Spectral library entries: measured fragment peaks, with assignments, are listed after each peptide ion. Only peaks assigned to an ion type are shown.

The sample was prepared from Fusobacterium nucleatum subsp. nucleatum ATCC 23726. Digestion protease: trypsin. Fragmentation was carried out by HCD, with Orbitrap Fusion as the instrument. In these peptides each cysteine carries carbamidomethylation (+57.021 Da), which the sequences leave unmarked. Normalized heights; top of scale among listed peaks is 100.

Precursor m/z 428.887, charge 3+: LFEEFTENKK
120.081	100 "imm. F"
129.103	29 "y1-H2O"
233.166	15 "a2"
619.343	10 "y5"
147.113	9 "y1"
389.252	8 "y3"
371.241	8 "y3-H2O"
275.209	6 "y2"
130.087	6 "y1-NH3"
766.411	6 "y6"
518.295	5 "y4"
261.160	4 "b2"
895.454	3 "y7"
500.284	3 "y4-H2O"
372.225	3 "y3-NH3"
406.162	3 "FEE internal"
Probability: 99%